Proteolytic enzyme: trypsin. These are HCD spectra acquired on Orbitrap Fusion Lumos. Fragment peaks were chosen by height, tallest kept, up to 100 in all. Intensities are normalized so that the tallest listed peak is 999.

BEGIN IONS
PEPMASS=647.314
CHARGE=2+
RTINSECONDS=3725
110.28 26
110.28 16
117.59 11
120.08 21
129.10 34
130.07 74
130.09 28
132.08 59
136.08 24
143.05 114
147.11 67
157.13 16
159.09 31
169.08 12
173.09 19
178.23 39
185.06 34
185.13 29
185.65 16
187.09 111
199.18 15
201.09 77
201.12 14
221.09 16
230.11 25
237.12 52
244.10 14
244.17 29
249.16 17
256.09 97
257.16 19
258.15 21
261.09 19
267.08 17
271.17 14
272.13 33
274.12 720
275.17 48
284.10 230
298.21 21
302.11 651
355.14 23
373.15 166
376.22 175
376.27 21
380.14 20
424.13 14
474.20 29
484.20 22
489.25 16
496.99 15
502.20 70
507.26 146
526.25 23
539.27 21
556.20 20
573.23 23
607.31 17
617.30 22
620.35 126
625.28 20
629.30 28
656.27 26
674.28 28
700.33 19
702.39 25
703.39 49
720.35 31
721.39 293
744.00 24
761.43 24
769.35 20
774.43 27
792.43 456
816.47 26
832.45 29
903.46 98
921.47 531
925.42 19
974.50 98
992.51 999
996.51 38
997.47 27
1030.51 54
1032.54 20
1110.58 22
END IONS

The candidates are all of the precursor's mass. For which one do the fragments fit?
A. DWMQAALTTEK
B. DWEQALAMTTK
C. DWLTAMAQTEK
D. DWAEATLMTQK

D, which is DWAEATLMTQK. Matched b and y ions: 3 for A, 3 for B, 3 for C and 14 for D.

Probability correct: 0.99
Fragment assignments: 129.10 (y1-H2O), 130.09 (y1-NH3), 147.11 (y1), 159.09 (W immonium), 173.09 (int. AT), 201.09 (int. AE), 230.11 (int. TQ), 257.16 (y2-H2O), 258.15 (y2-NH3), 272.13 (int. AEA), 274.12 (a2), 275.17 (y2), 284.10 (b2-H2O), 302.11 (b2), 355.14 (b3-H2O), 373.15 (b3), 376.22 (y3), 474.20 (a4), 489.25 (y4-H2O), 502.20 (b4), 507.26 (y4), 573.23 (b5), 620.35 (y5), 656.27 (b6-H2O), 674.28 (b6), 703.39 (y6-H2O), 721.39 (y6), 769.35 (b7-H2O), 774.43 (y7-H2O), 792.43 (y7), 903.46 (y8-H2O), 921.47 (y8), 974.50 (y9-H2O), 992.51 (y9)